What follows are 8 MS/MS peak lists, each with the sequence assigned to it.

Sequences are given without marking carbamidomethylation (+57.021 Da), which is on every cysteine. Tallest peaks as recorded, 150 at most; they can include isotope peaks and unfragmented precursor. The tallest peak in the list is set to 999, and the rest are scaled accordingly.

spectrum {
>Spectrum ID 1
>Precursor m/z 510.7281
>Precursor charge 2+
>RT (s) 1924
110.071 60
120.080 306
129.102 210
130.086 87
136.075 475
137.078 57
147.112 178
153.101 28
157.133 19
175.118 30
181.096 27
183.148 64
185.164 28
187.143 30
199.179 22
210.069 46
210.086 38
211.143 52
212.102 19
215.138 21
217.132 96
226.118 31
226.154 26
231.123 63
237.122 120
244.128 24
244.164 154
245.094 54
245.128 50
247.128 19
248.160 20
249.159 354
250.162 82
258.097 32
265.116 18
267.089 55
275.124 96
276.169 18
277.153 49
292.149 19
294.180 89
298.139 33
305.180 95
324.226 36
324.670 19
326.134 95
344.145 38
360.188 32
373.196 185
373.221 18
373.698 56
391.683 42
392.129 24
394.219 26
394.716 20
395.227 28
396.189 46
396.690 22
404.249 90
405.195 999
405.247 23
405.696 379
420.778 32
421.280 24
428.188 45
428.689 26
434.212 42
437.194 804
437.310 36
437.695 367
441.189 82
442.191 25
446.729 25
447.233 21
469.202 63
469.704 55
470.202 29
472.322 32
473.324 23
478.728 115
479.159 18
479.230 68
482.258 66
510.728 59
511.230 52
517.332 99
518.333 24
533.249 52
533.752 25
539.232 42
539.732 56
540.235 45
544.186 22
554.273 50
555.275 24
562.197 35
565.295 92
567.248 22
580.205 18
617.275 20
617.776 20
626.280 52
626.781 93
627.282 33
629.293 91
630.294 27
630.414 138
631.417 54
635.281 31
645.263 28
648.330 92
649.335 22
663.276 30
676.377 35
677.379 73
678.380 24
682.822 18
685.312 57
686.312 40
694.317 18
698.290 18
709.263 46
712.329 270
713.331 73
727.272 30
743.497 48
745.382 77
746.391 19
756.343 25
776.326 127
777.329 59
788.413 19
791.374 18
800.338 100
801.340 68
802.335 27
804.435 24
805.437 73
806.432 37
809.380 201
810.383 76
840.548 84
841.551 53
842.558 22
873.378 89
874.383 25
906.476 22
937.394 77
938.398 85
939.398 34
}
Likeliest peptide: FPM[+15.9949]M[+15.9949]STFK, confident, 99%
Formula: C46H69N9O13S2 | Precursor error: -3.9 ppm | Matched intensity: 48% | Bond coverage: 7 of 7 | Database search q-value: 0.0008 | Measured neutral mass: 1019.442 Da
Interpreted peaks: 120.080 imm F, 129.102 y_1-H2O, 130.086 y_1-NH3, 147.112 y_1, 217.132 a_2, 245.128 b_2, 276.169 y_2-H2O, 277.153 y_2-NH3, 294.180 y_2, 392.129 int PM[+15.9949]M[+15.9949], 395.227 y_3, 405.195 y_7-CH4SO++, 405.696 y_7-CH4SO++ isotope, 428.188 y_7-H2O++, 428.689 y_7-H2O++ isotope, 437.194 y_7++, 437.695 y_7++ isotope, 478.728 p-CH4SO++, 479.159 int PM[+15.9949]M[+15.9949]S, 479.230 p-CH4SO++ isotope, 482.258 y_4, 510.728 p++, 511.230 p++ isotope, 565.295 y_5-CH4SO, 580.205 int PM[+15.9949]M[+15.9949]ST, 629.293 y_5, 630.294 y_5 isotope, 663.276 b_6-CH4SO, 709.263 b_6-H2O, 712.329 y_6-CH4SO, 713.331 y_6-CH4SO isotope, 727.272 b_6, 776.326 y_6, 777.329 y_6 isotope, 809.380 y_7-CH4SO, 810.383 y_7-CH4SO isotope, 873.378 y_7, 874.383 y_7 isotope

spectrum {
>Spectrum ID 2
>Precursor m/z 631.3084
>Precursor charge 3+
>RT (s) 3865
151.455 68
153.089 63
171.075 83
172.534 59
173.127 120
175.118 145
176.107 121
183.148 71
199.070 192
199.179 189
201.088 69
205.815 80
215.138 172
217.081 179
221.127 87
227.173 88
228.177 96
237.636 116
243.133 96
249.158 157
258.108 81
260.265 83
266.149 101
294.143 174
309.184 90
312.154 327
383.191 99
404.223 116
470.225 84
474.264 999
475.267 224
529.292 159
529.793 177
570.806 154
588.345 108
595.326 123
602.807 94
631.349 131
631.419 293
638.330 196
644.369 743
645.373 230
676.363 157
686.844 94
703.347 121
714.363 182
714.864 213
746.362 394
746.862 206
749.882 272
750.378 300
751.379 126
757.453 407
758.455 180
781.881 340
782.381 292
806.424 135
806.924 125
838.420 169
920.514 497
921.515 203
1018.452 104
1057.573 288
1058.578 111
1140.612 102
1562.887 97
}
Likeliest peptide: ESLASEAM[+15.9949]HYLGIPTTR, confident, 99%
Formula: C81H130N22O28S | Precursor error: -5.9 ppm | Matched intensity: 71% | Bond coverage: 11 of 16 | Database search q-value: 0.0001 | Measured neutral mass: 1890.903 Da
Interpreted peaks: 175.118 y_1, 199.070 b_2-H2O, 201.088 int EA, 217.081 b_2, 237.636 y_4++, 312.154 b_3-H2O, 383.191 b_4-H2O, 470.225 b_5-H2O, 474.264 y_4, 475.267 y_4 isotope, 529.292 y_9++, 529.793 y_9++ isotope, 570.806 y_10-CH4SO++, 602.807 y_10++, 638.330 y_11++, 644.369 y_6, 645.373 y_6 isotope, 714.363 y_13-CH4SO++, 714.864 y_13-CH4SO++ isotope, 746.362 y_13++, 746.862 y_13++ isotope, 749.882 y_14-CH4SO++, 750.378 y_14-CH4SO++ isotope, 757.453 y_7, 758.455 y_7 isotope, 781.881 y_14++, 782.381 y_14++ isotope, 806.424 y_15-CH4SO++, 806.924 y_15-CH4SO++ isotope, 838.420 y_15++, 920.514 y_8, 921.515 y_8 isotope, 1057.573 y_9, 1058.578 y_9 isotope, 1140.612 y_10-CH4SO

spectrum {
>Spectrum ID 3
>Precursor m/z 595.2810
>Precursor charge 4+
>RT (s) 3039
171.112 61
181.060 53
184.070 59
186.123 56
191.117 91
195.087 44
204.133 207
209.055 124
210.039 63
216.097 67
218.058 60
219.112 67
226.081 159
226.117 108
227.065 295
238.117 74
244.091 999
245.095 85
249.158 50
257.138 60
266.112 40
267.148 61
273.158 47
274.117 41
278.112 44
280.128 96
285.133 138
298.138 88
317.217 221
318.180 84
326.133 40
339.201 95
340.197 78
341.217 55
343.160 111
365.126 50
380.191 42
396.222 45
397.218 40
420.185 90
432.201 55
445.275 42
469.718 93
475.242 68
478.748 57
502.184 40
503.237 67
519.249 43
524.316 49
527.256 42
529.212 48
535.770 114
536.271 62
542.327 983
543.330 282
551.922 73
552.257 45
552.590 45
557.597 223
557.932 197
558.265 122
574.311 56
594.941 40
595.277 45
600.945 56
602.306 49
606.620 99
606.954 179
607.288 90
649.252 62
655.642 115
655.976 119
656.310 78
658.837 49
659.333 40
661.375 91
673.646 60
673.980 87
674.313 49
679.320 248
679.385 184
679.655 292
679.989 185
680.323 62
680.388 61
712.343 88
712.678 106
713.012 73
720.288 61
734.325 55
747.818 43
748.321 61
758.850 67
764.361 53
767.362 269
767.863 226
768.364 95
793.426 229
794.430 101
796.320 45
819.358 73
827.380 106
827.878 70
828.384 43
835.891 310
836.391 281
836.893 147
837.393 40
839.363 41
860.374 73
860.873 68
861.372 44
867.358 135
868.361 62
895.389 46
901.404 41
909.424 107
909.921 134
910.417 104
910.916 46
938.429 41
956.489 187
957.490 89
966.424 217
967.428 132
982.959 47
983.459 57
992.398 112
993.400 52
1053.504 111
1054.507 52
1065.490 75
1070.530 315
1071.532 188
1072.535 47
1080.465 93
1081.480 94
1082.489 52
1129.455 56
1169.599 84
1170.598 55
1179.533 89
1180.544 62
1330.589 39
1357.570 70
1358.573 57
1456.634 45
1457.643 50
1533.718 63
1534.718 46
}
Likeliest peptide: DQVAFFHGCFVNYNHPQLGK, confident, 99%
Formula: C109H152N30O29S | Precursor error: -4.8 ppm | Matched intensity: 72% | Bond coverage: 16 of 19 | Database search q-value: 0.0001 | Measured neutral mass: 2377.095 Da
Interpreted peaks: 171.112 int VA, 186.123 y_2-H2O, 191.117 int AF-CO, 195.087 int HG, 204.133 y_2, 216.097 a_2, 218.058 int GC, 219.112 int AF, 226.081 b_2-H2O, 226.117 int PQ, 227.065 b_2-NH3, 244.091 b_2, 245.095 b_2 isotope, 257.138 int FH-CO, 278.112 int NY, 285.133 int FH, 317.217 y_3, 318.180 int VAF, 326.133 b_3-NH3, 339.201 int PQL, 340.197 y_6++, 343.160 b_3, 365.126 int GCF, 396.222 int PQLG, 397.218 y_7++, 432.201 int FFH, 445.275 y_4, 478.748 y_8++, 502.184 int FHGC, 503.237 int AFFH, 527.256 y_9-NH3++, 529.212 int NYNH, 535.770 y_9++, 536.271 y_9++ isotope, 542.327 y_5, 543.330 y_5 isotope, 557.597 y_14+++, 557.932 y_14+++ isotope, 558.265 y_14+++ 2nd isotope, 595.277 p++++, 606.620 y_15+++, 606.954 y_15+++ isotope, 607.288 y_15+++ 2nd isotope, 655.642 y_16+++, 655.976 y_16+++ isotope, 656.310 y_16+++ 2nd isotope, 658.837 y_11++, 659.333 y_11++ isotope, 679.320 y_17+++, 679.385 y_6, 679.655 y_17+++ isotope, 679.989 y_17+++ 2nd isotope, 680.323 y_17+++ 3rd isotope, 712.343 y_18+++, 712.678 y_18+++ isotope, 713.012 y_18+++ 2nd isotope, 758.850 y_13-NH3++, 767.362 y_13++, 767.863 y_13++ isotope, 768.364 y_13++ 2nd isotope, 793.426 y_7, 794.430 y_7 isotope, 827.380 b_7-H2O, 828.384 b_7-H2O isotope, 835.891 y_14++, 836.391 y_14++ isotope, 836.893 y_14++ 2nd isotope, 837.393 y_14++ 3rd isotope, 909.424 y_15++, 909.921 y_15++ isotope, 910.417 y_15++ 2nd isotope, 910.916 y_15++ 3rd isotope, 956.489 y_8, 957.490 y_8 isotope, 982.959 y_16++, 983.459 y_16++ isotope, 1053.504 y_9-NH3, 1054.507 y_9-NH3 isotope, 1070.530 y_9, 1071.532 y_9 isotope, 1072.535 y_9 2nd isotope, 1169.599 y_10, 1170.598 y_10 isotope, 1533.718 y_13, 1534.718 y_13 isotope

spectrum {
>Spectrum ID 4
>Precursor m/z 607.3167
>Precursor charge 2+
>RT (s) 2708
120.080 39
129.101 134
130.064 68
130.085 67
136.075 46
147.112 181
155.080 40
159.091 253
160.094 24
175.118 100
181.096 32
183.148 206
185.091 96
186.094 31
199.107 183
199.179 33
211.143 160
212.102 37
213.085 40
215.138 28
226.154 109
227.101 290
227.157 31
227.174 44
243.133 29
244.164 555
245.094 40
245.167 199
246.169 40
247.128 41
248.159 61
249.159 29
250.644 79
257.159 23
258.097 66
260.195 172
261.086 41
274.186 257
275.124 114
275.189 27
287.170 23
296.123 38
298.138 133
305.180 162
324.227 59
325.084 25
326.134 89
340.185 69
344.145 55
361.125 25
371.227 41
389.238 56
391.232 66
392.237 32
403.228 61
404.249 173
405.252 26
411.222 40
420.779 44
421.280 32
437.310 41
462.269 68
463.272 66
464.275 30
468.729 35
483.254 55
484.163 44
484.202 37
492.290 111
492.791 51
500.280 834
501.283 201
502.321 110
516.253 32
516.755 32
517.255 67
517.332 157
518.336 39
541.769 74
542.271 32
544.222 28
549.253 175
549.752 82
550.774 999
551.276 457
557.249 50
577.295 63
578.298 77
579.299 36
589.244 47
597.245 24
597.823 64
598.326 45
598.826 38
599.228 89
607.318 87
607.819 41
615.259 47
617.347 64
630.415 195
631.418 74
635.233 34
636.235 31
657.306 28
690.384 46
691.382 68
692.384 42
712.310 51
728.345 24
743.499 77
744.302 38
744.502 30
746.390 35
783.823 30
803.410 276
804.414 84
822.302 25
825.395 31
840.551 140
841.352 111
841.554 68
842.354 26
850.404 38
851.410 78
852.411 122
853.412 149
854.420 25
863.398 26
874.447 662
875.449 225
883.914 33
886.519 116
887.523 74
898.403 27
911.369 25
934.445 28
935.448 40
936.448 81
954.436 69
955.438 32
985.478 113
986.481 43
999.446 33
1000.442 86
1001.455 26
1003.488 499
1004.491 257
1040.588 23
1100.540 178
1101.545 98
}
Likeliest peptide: LPEAGEDLELK, confident, 99%
Formula: C53H88N12O20 | Precursor error: -4.1 ppm | Matched intensity: 40% | Bond coverage: 10 of 10 | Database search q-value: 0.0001 | Measured neutral mass: 1212.619 Da
Interpreted peaks: 129.101 y_1-H2O, 130.085 y_1-NH3, 147.112 y_1, 183.148 a_2, 211.143 b_2, 260.195 y_2, 298.138 int PEA, 340.185 b_3, 371.227 y_3-H2O, 389.238 y_3, 411.222 b_4, 484.202 int PEAGE, 502.321 y_4, 541.769 y_10-H2O++, 542.271 y_10-H2O++ isotope, 550.774 y_10++, 551.276 y_10++ isotope, 599.228 int PEAGED, 607.318 p++, 607.819 p++ isotope, 617.347 y_5, 712.310 b_7, 746.390 y_6, 803.410 y_7, 804.414 y_7 isotope, 825.395 b_8, 874.447 y_8, 875.449 y_8 isotope, 954.436 b_9, 955.438 b_9 isotope, 985.478 y_9-H2O, 986.481 y_9-H2O isotope, 1003.488 y_9, 1004.491 y_9 isotope, 1100.540 y_10, 1101.545 y_10 isotope

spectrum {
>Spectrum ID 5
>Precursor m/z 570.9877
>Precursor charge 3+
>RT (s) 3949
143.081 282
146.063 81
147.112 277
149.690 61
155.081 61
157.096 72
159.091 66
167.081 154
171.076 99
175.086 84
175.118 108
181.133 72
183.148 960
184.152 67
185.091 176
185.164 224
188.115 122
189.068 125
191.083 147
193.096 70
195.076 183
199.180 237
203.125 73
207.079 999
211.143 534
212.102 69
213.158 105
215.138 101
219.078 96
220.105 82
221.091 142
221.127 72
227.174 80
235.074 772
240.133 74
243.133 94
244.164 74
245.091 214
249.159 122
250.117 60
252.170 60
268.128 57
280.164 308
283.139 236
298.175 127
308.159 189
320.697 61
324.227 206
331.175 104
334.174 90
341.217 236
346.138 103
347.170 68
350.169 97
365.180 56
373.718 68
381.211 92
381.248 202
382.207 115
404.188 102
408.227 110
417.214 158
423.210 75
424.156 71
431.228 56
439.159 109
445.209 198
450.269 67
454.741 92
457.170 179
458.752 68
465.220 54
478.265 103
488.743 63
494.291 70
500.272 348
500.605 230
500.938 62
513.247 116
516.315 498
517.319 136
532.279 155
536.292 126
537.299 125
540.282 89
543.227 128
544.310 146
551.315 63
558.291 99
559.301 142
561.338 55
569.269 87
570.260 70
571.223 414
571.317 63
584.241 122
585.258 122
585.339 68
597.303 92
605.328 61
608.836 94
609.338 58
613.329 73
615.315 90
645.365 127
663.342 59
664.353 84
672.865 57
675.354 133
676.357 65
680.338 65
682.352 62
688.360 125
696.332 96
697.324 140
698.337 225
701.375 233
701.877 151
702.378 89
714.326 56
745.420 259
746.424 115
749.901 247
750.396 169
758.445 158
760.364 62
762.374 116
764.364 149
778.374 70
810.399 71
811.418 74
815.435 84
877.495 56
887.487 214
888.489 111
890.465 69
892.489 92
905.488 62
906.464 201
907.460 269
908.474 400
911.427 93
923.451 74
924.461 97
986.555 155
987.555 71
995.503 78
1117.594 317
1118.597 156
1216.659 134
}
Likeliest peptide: VLPGQVMVELIKNDR, confident, 99%
Formula: C75H131N21O22S | Precursor error: -5.0 ppm | Matched intensity: 20% | Bond coverage: 12 of 14 | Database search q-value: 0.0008 | Measured neutral mass: 1709.941 Da
Interpreted peaks: 175.118 y_1, 185.164 a_2, 213.158 b_2, 404.188 y_3, 478.265 b_5-NH3, 500.272 y_13+++, 500.605 y_13+++ isotope, 500.938 y_13+++ 2nd isotope, 532.279 y_4, 559.301 y_9++, 608.836 y_10++, 609.338 y_10++ isotope, 645.365 y_5, 664.353 y_11-NH3++, 672.865 y_11++, 701.375 y_12++, 701.877 y_12++ isotope, 702.378 y_12++ 2nd isotope, 749.901 y_13++, 750.396 y_13++ isotope, 758.445 y_6, 887.487 y_7, 888.489 y_7 isotope, 986.555 y_8, 987.555 y_8 isotope, 1117.594 y_9, 1118.597 y_9 isotope, 1216.659 y_10

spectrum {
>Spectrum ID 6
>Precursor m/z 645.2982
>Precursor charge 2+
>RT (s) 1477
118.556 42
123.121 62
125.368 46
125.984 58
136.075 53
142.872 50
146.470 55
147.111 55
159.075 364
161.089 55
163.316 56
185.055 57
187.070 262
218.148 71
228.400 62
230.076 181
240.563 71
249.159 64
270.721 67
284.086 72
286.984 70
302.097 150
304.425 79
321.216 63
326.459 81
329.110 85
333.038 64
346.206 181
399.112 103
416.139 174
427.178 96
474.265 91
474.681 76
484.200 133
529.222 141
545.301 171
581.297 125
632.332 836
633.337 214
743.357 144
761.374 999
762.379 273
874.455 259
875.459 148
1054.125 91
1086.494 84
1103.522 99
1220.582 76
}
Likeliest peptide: DADNLESAQQAK, confident, 99%
Formula: C51H84N16O23 | Precursor error: -5.9 ppm | Matched intensity: 73% | Bond coverage: 10 of 11 | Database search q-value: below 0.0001 | Measured neutral mass: 1288.582 Da
Interpreted peaks: 147.111 y_1, 159.075 a_2, 187.070 b_2, 218.148 y_2, 230.076 int DN, 284.086 b_3-H2O, 302.097 b_3, 346.206 y_3, 399.112 b_4-NH3, 416.139 b_4, 474.265 y_4, 529.222 b_5, 545.301 y_5, 632.332 y_6, 633.337 y_6 isotope, 743.357 y_7-H2O, 761.374 y_7, 762.379 y_7 isotope, 874.455 y_8, 875.459 y_8 isotope, 1086.494 y_10-NH3, 1103.522 y_10

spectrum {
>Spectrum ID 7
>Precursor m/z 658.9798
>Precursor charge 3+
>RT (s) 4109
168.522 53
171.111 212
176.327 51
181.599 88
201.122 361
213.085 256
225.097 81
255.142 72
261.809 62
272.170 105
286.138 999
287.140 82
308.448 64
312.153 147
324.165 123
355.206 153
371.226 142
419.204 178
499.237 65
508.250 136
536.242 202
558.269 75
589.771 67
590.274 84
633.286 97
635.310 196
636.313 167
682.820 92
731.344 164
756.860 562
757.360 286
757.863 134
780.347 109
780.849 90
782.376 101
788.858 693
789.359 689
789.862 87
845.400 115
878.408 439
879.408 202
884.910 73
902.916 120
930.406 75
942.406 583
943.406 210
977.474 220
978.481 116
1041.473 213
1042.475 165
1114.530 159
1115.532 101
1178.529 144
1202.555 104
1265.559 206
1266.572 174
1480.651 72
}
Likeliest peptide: GIDIPDVSHVFNFDM[+15.9949]PR, confident, 99%
Formula: C88H131N23O27S | Precursor error: -6.6 ppm | Matched intensity: 87% | Bond coverage: 10 of 16 | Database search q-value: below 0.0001 | Measured neutral mass: 1973.918 Da
Interpreted peaks: 171.111 b_2, 213.085 int PD, 225.097 int SH, 255.142 y_2-NH3, 272.170 y_2, 286.138 b_3, 287.140 b_3 isotope, 312.153 int PDV, 324.165 int VSH, 355.206 y_3-CH4SO, 419.204 y_3, 508.250 int VFNF, 536.242 int PDVSH, 589.771 y_9++, 590.274 y_9++ isotope, 633.286 y_10++, 635.310 int PDVSHV, 636.313 int PDVSHV isotope, 682.820 y_11++, 731.344 y_6-CH4SO, 756.860 y_13-CH4SO++, 757.360 y_13-CH4SO++ isotope, 757.863 y_13-CH4SO++ 2nd isotope, 780.347 y_13-NH3++, 780.849 y_13-NH3++ isotope, 788.858 y_13++, 789.359 y_13++ isotope, 789.862 y_13++ 2nd isotope, 845.400 y_14++, 878.408 y_7-CH4SO, 879.408 y_7-CH4SO isotope, 902.916 y_15++, 942.406 y_7, 943.406 y_7 isotope, 977.474 y_8-CH4SO, 978.481 y_8-CH4SO isotope, 1041.473 y_8, 1042.475 y_8 isotope, 1114.530 y_9-CH4SO, 1115.532 y_9-CH4SO isotope, 1178.529 y_9, 1265.559 y_10, 1266.572 y_10 isotope

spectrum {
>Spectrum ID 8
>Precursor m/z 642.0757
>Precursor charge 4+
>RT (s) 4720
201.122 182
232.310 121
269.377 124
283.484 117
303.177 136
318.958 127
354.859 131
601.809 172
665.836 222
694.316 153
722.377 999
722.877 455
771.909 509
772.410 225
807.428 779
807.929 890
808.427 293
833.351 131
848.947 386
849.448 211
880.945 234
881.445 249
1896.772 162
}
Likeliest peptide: LSVYDNLM[+15.9949]AVLQIRDDLSAEQR, fairly confident, 90%
Formula: C109H181N31O38S | Precursor error: -6.5 ppm | Matched intensity: 85% | Bond coverage: 8 of 21 | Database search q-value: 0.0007 | Measured neutral mass: 2564.274 Da
Interpreted peaks: 201.122 b_2, 303.177 y_2, 601.809 y_10++, 665.836 y_11++, 722.377 y_12++, 722.877 y_12++ isotope, 771.909 y_13++, 772.410 y_13++ isotope, 807.428 y_14++, 807.929 b_14-H2O++, 808.427 b_14-H2O++ isotope, 848.947 y_15-CH4SO++, 849.448 y_15-CH4SO++ isotope, 880.945 y_15++, 881.445 y_15++ isotope

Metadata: The digestion used trypsin. Instrument: Orbitrap Fusion Lumos, HCD.